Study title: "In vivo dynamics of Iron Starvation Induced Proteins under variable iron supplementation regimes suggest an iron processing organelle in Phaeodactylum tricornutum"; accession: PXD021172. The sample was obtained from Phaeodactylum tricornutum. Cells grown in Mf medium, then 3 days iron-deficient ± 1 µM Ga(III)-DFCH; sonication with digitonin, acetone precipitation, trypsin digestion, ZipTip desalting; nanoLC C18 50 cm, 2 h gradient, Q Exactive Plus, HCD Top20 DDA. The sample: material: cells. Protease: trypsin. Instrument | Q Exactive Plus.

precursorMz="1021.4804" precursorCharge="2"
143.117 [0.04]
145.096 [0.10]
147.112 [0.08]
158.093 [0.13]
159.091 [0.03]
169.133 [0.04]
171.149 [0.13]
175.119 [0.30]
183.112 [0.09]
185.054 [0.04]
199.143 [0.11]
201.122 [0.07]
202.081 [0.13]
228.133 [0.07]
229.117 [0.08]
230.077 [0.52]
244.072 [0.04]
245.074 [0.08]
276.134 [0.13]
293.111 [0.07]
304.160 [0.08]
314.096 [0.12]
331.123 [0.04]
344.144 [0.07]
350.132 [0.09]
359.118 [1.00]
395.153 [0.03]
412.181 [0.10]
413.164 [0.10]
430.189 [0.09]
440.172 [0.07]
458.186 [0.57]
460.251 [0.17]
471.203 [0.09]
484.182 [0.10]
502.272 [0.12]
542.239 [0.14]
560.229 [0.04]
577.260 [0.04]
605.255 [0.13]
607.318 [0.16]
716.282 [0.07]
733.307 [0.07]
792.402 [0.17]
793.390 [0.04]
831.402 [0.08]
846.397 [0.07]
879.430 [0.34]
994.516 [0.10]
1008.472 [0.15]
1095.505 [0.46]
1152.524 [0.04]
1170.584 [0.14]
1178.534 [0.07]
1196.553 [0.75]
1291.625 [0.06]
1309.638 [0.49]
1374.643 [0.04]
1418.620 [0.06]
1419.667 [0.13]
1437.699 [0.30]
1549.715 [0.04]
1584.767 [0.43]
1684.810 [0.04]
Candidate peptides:
#1 (cam)-GDEVFQLTSESGQFGVER	60%
#2 GD(cam)EVFQLTSESGQFGVER	15%
What each peak is (first sequence): y1-NH3 = 158.093; y1 = 175.119; internal-EV-CO = 201.122; a2 = 202.081; internal-EV = 229.117; b2 = 230.077; internal-DE = 245.074; internal-FQ = 276.134; y2 = 304.160; a3 = 331.123; internal-DEV = 344.144; b3 = 359.118; a4 = 430.189; b4-H2O = 440.172; b4 = 458.186; y4 = 460.251; a5 = 577.260; b5 = 605.255; y5 = 607.318; b6-NH3 = 716.282; b6 = 733.307; y7 = 792.402; b7 = 846.397; y8 = 879.430; y9 = 1008.472; y10 = 1095.505; y11-H2O = 1178.534; y11 = 1196.553; y12-H2O = 1291.625; y12 = 1309.638; y13 = 1437.699; y14 = 1584.767